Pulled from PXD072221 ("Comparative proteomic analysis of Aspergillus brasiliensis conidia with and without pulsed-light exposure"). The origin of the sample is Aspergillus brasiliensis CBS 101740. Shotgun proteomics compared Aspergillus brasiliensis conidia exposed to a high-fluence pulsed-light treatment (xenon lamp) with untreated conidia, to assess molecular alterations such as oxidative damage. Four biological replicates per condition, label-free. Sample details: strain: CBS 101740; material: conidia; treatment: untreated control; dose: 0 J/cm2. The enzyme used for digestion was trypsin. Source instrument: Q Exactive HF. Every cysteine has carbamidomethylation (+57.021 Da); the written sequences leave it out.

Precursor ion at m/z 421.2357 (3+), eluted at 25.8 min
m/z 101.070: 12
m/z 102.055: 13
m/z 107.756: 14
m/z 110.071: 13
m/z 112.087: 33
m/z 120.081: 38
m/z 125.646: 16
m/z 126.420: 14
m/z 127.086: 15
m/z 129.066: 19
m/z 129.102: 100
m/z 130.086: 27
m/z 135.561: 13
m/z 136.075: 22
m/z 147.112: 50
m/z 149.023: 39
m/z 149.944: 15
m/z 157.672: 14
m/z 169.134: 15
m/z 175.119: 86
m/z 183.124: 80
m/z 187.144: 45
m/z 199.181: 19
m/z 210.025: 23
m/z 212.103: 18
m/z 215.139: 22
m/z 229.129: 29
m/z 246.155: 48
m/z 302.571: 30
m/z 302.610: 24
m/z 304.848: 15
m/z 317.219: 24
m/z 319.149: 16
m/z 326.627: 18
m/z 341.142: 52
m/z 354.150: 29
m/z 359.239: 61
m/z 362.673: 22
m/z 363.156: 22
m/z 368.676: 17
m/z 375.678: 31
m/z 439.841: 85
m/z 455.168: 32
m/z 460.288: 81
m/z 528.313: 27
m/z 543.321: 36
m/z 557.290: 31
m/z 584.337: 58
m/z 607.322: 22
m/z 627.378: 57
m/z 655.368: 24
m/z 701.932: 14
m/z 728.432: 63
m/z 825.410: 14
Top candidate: KLLNDAM[Oxidation]TLAR
P(correct): 0.99
PTMs: oxidation on M7
Error: -0.6 ppm
Matched intensity: 27%
Cleavages seen: 6 of 10
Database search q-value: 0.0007
From protein: Uncharacterized protein (ASPBRDRAFT_119451, A0A1L9USW0)
Position in protein: 147-157
Observed mass: 1260.685 Da
Order not shown by the fragments: K1-D5
Peak annotations: 112.087 immonium R-NH3; 169.134 b3-H2O++; 175.119 y1; 229.129 y2-NH3; 246.155 y2; 359.239 y3; 460.288 y4; 543.321 y5-CH4SO; 584.337 b5; 607.322 y5